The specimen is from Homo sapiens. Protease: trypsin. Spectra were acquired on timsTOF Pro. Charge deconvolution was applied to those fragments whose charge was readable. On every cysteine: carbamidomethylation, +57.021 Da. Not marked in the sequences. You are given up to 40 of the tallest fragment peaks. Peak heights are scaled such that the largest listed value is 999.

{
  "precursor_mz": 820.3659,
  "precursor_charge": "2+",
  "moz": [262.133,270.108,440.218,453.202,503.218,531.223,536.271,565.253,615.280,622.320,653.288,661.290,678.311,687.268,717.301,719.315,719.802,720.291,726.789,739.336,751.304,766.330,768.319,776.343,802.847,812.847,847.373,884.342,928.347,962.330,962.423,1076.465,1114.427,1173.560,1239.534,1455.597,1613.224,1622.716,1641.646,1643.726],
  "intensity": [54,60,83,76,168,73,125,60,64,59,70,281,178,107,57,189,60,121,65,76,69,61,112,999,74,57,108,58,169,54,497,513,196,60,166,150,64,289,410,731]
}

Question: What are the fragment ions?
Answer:
ion	m/z
y8+	776.343
y10+	1076.465
y9+	962.423
b6-NH3+	661.290
y7+	719.315
b6+	678.311
y11+	1239.534
y13+	1455.597
b7-NH3+	847.373
y13-NH3++	719.802
y5+	565.253

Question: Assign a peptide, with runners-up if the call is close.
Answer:
1) LASEYNWGGPESSDK | 0.99

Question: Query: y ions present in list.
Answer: y5, y7, y8, y9, y10, y11 and y13.

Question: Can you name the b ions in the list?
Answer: b6.